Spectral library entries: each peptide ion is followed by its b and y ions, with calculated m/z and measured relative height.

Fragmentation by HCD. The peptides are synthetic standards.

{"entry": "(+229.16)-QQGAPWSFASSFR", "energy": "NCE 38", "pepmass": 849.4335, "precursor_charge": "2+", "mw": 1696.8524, "productMz": [175.119, 322.187, 358.229, 409.219, 486.287, 496.251, 543.309, 567.289, 614.346, 711.399, 714.357, 801.389, 897.478, 984.510, 1084.521, 1131.578, 1155.558, 1212.580, 1340.638, 1523.748], "rel_int": [630, 80, 830, 110, 360, 100, 550, 120, 1000, 50, 40, 150, 140, 110, 380, 60, 50, 140, 140, 60], "annotation": ["y_1", "y_2", "b_1", "y_3", "b_2", "y_4", "b_3", "y_5", "b_4", "b_5", "y_6", "y_7", "b_6", "b_7", "y_9", "b_8", "y_10", "y_11", "y_12", "b_12"]}

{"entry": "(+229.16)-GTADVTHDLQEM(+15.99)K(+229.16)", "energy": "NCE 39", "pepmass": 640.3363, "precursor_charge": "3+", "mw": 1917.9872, "productMz": [287.192, 376.276, 388.239, 456.243, 513.756, 523.311, 570.298, 573.295, 574.303, 634.328, 652.354, 673.372, 698.849, 774.419, 780.412, 893.496, 911.478, 1008.523, 1026.505], "rel_int": [20, 170, 10, 150, 1000, 60, 140, 70, 610, 160, 90, 290, 50, 460, 70, 50, 20, 30, 40], "annotation": ["b_1", "y_1", "b_2", "b_7++", "b_8++", "y_2", "b_9++", "y_7++", "b_4", "b_10++", "y_3", "b_5", "b_11++", "b_6", "y_4", "y_5", "b_7", "y_6", "b_8"]}

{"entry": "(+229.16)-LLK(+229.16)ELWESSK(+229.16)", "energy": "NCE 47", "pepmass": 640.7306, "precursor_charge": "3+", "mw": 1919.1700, "productMz": [343.254, 376.276, 407.302, 456.338, 463.308, 471.823, 528.365, 550.340, 621.405, 679.382, 685.926, 729.442, 732.927, 789.469, 813.596, 865.462, 942.639, 978.546, 1055.723, 1107.588], "rel_int": [1000, 650, 230, 370, 280, 710, 210, 450, 50, 280, 60, 10, 20, 40, 60, 170, 100, 90, 50, 60], "annotation": ["b_1", "y_1", "b_3++", "b_2", "y_2", "b_4++", "b_5++", "y_3", "b_6++", "y_4", "b_7++", "b_8++", "y_8++", "y_9++", "b_3", "y_5", "b_4", "y_6", "b_5", "y_7"]}

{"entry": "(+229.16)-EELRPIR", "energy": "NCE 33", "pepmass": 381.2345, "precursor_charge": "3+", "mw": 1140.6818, "productMz": [175.119, 193.132, 271.182, 288.203, 327.724, 359.213, 379.224, 385.256, 392.245, 427.750, 484.292, 488.255, 601.339], "rel_int": [600, 90, 50, 90, 1000, 350, 190, 670, 90, 70, 70, 780, 90], "annotation": ["y_1", "y_3++", "y_4++", "y_2", "y_5++", "b_1", "b_4++", "y_3", "y_6++", "b_5++", "b_6++", "b_2", "b_3"]}

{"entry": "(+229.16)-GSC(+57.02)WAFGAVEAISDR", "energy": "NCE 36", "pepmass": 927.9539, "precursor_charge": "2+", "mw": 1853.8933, "productMz": [175.119, 287.192, 290.146, 374.224, 377.178, 490.262, 534.254, 561.299, 690.342, 720.334, 789.410, 791.371, 860.447, 917.469, 938.439, 995.461, 1064.537, 1066.498, 1135.574, 1165.566, 1294.609, 1321.654, 1365.646, 1568.716, 1680.789], "rel_int": [1000, 190, 90, 210, 130, 80, 450, 500, 110, 340, 80, 480, 60, 220, 210, 190, 190, 270, 160, 110, 90, 70, 40, 20, 10], "annotation": ["y_1", "b_1", "y_2", "b_2", "y_3", "y_4", "b_3", "y_5", "y_6", "b_4", "y_7", "b_5", "y_8", "y_9", "b_6", "b_7", "y_10", "b_8", "y_11", "b_9", "b_10", "y_12", "b_11", "y_14", "b_14"]}

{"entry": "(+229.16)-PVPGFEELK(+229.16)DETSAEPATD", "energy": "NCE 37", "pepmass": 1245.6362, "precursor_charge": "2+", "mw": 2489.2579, "productMz": [235.092, 306.130, 327.223, 403.182, 426.291, 523.344, 532.225, 580.366, 727.434, 728.434, 785.948, 850.469, 856.477, 900.993, 944.509, 980.027, 985.519, 1044.549, 1093.075, 1098.603, 1128.594, 1179.117, 1392.669, 1505.753, 1570.888, 1634.796], "rel_int": [110, 30, 70, 220, 1000, 10, 10, 40, 40, 70, 270, 110, 50, 80, 120, 160, 60, 360, 50, 30, 40, 10, 10, 20, 10, 20], "annotation": ["y_2", "y_3", "b_1", "y_4", "b_2", "b_3", "y_5", "b_4", "b_5", "b_9++", "b_10++", "b_11++", "b_6", "b_12++", "b_13++", "b_14++", "b_7", "b_15++", "b_16++", "b_8", "b_17++", "b_18++", "y_11", "y_12", "b_10", "y_13"]}

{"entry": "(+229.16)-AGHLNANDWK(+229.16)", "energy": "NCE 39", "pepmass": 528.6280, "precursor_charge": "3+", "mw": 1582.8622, "productMz": [248.147, 301.207, 304.690, 339.195, 358.229, 361.711, 376.276, 397.230, 431.735, 454.251, 495.288, 511.764, 562.355, 608.372, 642.338, 677.382, 722.415, 791.425, 793.452, 862.462, 976.505, 1022.522], "rel_int": [460, 50, 210, 80, 290, 730, 540, 190, 40, 30, 1000, 60, 510, 100, 20, 160, 40, 120, 20, 80, 40, 10], "annotation": ["b_3++", "b_1", "b_4++", "y_3++", "b_2", "b_5++", "y_1", "b_6++", "y_5++", "b_7++", "b_3", "b_8++", "y_2", "b_4", "y_9++", "y_3", "b_5", "y_4", "b_6", "y_5", "y_6", "b_8"]}

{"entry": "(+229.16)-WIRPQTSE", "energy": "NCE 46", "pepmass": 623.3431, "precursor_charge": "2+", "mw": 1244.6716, "productMz": [148.060, 235.092, 416.250, 455.777, 464.199, 529.334, 561.251, 717.353, 782.487, 830.437], "rel_int": [230, 210, 1000, 20, 20, 490, 190, 40, 70, 60], "annotation": ["y_1", "y_2", "b_1", "b_5++", "y_4", "b_2", "y_5", "y_6", "b_4", "y_7"]}

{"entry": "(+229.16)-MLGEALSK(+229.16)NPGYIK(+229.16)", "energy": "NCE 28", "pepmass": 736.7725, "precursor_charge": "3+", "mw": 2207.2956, "productMz": [361.211, 376.276, 474.295, 489.360, 644.889, 660.359, 682.919, 701.910, 709.445, 774.979, 806.497, 868.011, 917.021, 924.553], "rel_int": [250, 375, 125, 125, 250, 125, 125, 1000, 125, 250, 500, 250, 125, 250], "annotation": ["b_1", "y_1", "b_2", "y_2", "b_8++", "b_4", "y_8++", "b_9++", "y_4", "y_10++", "y_5", "y_12++", "b_13++", "y_13++"]}

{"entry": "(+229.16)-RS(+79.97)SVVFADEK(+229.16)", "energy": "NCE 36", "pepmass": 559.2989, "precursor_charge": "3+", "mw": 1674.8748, "productMz": [193.639, 277.138, 320.654, 370.189, 376.276, 386.271, 419.723, 493.257, 505.318, 528.776, 586.289, 620.345, 691.382, 739.370, 838.439, 937.519], "rel_int": [110, 360, 180, 400, 1000, 130, 420, 120, 920, 50, 80, 690, 660, 60, 590, 100], "annotation": ["b_1++", "b_2++", "b_3++", "b_4++", "y_1", "b_1", "b_5++", "b_6++", "y_2", "b_7++", "b_8++", "y_3", "y_4", "b_4", "b_5", "y_6"]}